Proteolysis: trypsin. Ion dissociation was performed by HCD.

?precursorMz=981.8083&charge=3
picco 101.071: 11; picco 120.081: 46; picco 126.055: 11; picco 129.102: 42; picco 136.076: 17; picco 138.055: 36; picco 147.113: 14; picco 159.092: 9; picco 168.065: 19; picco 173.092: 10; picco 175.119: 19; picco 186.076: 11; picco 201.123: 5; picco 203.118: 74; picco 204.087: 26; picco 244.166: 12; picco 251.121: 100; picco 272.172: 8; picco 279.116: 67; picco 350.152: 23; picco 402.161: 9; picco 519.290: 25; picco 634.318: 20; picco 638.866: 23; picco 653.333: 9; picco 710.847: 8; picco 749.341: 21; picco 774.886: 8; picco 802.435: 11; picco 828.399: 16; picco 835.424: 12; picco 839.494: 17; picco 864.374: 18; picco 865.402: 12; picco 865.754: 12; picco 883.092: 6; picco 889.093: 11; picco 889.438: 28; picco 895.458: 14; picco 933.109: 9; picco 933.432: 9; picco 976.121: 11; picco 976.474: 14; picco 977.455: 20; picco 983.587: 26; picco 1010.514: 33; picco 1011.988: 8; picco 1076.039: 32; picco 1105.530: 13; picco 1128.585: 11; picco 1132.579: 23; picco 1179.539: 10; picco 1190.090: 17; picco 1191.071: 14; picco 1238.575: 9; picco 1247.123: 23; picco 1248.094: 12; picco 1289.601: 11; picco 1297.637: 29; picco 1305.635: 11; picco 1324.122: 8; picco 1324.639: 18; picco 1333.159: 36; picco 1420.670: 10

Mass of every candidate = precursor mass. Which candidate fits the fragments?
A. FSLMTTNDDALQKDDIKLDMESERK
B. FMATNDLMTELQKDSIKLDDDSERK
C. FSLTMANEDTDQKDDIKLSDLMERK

It is B, FMATNDLMTELQKDSIKLDDDSERK.

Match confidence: secure, 99%
Ions assigned: {"a2": 251.121, "b2": 279.116, "immonium F": 120.081, "y1-H2O": 129.102, "y23++": 1333.159, "y17++": 1010.514, "y18++": 1076.039, "y22++": 1297.637, "y4": 519.290, "y19++": 1132.579, "b3": 350.152, "y21++": 1247.123, "y6": 749.341, "y8": 977.455, "y5": 634.318, "y7": 864.374, "y23-NH3++": 1324.639, "y20++": 1190.090, "y1": 147.113, "y15++": 895.458, "y9": 1105.530, "b22-NH3++": 1248.094, "precursor-NH3+++": 976.121, "immonium Q": 101.071, "y12": 1420.670, "internal AT": 173.092, "internal ATND": 402.161, "y11++": 653.333, "y21-NH3++": 1238.575, "y13++": 774.886, "y23-H2O++": 1324.122, "y12++": 710.847, "internal SI": 201.123}